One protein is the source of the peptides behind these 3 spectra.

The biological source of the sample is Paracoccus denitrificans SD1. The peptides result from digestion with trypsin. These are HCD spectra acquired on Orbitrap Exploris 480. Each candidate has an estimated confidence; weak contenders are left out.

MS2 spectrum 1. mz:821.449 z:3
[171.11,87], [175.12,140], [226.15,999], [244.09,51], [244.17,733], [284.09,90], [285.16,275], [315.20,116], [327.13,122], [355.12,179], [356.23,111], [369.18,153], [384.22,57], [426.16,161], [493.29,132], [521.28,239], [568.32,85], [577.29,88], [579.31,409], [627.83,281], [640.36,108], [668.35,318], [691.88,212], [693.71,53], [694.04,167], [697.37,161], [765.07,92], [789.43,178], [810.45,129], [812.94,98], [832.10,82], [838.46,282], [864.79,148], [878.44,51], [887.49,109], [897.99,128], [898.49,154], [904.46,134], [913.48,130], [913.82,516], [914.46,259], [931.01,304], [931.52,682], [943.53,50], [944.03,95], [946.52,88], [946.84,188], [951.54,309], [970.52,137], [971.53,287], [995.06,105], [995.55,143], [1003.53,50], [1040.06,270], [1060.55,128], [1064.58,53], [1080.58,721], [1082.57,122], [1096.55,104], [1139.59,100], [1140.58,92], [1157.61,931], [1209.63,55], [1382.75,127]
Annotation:
- y2, 244.17
- y3, 315.20
- y5, 577.29
- y7, 789.43
- y8, 904.46
- y9, 1003.53
- y10, 1060.55
- y11, 1157.61
- y11^2, 579.31
- y13, 1382.75
- y13^2, 691.88
- y15^2, 812.94
- y17^2, 897.99
- y18^2, 971.53
- y19^2, 1040.06
- b2, 171.11
- b3, 285.16
- b4, 384.22
- b5, 521.28
- b6, 668.35
- b8, 838.46
- b9, 951.54
- b10, 1080.58
- b18^2, 943.53
- y2-H2O, 226.15
- y11-H2O, 1139.59
- y11-NH3, 1140.58
- a4, 356.23
- a5, 493.29
- a6, 640.36
- int(PGVD), 369.18
- y17^2 13C, 898.49
- b18^2 13C, 944.03
Top candidate: GLNVHFGLIEPKPGVDVIMMAPK
Confidence: very high

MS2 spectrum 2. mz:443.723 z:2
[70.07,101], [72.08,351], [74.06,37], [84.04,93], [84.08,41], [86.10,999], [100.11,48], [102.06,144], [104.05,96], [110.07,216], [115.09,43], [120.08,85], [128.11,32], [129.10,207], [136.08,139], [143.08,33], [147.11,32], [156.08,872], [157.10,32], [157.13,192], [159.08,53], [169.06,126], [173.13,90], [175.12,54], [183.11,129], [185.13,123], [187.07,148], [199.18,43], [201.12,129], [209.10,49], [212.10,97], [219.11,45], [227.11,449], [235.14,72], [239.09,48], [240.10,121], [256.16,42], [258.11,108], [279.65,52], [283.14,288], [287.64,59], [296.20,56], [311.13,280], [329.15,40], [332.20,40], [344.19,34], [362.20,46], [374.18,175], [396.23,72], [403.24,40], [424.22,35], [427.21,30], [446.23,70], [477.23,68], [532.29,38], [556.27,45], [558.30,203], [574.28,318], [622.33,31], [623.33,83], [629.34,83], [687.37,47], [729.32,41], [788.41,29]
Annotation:
- y1, 156.08
- y2, 227.11
- y3, 374.18
- y5, 558.30
- y5^2, 279.65
- y6, 629.34
- b2, 187.07
- b3, 258.11
- b4, 329.15
- y2-H2O, 209.10
- y4-H2O, 427.21
- b2-H2O, 169.06
- b3-H2O, 240.10
- b4-H2O, 311.13
- b5-H2O, 424.22
- a1, 102.06
- a2, 159.08
- int(AA-CO), 115.09
- int(AA), 143.08
- int(AI-CO), 157.13
- int(AI), 185.13
- int(AF), 219.11
- int(AAI), 256.16
- int(IAF), 332.20
- int(AIAF), 403.24
- imm. E-H2O, 84.04
- imm. L/I, 86.10
- imm. H, 110.07
- imm. F, 120.08
Top candidate: EGAAIAFAH
Confidence: very high

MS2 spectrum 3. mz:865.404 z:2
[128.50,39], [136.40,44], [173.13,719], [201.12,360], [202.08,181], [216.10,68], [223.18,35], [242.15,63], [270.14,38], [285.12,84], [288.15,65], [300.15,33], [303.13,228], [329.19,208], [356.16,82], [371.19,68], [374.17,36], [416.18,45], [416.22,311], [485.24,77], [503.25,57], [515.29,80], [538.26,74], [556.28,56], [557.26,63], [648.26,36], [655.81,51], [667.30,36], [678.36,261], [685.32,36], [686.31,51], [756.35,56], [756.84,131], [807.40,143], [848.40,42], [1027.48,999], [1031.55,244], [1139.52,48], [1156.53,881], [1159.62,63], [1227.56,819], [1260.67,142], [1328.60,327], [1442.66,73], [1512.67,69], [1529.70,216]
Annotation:
- y3, 329.19
- y4, 416.22
- y5, 515.29
- y6, 678.36
- y7, 807.40
- y9, 1027.48
- y10, 1156.53
- y11, 1227.56
- y12, 1328.60
- y13, 1442.66
- y14, 1529.70
- b2, 201.12
- b3, 288.15
- b5, 503.25
- y12-H2O^2, 655.81
- y14-NH3, 1512.67
- y14-H2O^2, 756.35
- y14-NH3^2, 756.84
- b3-H2O, 270.14
- b5-H2O, 485.24
- b6-H2O, 556.28
- b6-NH3, 557.26
- b7-H2O, 685.32
- a2, 173.13
- int(SN), 202.08
- int(NT), 216.10
- int(SNT-H2O), 285.12
- int(SNT), 303.13
- int(SNTA), 374.17
- int(NTAE), 416.18
Top candidate: SISNTAEYGEYVSGPR
Confidence: very high

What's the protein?
Ketol-acid reductoisomerase (NADP(+)) (ilvC, A1B2W3).

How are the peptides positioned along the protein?
EGAAIAFAH (100-108), GLNVHFGLIEPKPGVDVIMMAPK (109-131), SISNTAEYGEYVSGPR (250-265).

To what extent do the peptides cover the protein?
In residues: 48 of 340, or 14%.